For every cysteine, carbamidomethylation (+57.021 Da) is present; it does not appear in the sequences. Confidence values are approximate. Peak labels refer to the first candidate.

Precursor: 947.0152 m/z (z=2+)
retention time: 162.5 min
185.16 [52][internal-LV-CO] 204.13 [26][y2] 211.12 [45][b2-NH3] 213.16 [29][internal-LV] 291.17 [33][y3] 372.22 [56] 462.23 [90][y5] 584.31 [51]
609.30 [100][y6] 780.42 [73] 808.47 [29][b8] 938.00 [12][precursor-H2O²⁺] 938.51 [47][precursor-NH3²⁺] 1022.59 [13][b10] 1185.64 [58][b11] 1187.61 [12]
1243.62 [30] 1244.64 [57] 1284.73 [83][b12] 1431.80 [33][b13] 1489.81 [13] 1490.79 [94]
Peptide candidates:
  ARPLVVGDTIYVFGNSGK 90%
Modifications: none | Share of listed intensity explained: 63% | Bond coverage: 7 of 17 | Protein's organism: Pseudomonas putida | Order not shown by the fragments: A1-D8, T9-I10, G14-N15, G17-K18

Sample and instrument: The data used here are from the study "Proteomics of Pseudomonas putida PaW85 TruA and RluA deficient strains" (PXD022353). The sample was prepared from Pseudomonas putida KT2440. Recorded for this sample: strain: PaW85 (KT2440 isogenic); material: whole cells; genotype: rluA deletion; medium: M9 glucose + casamino acids; time: mid-log phase. Proteins were subjected to digestion with trypsin. Tandem mass spectra were obtained on LTQ Orbitrap XL.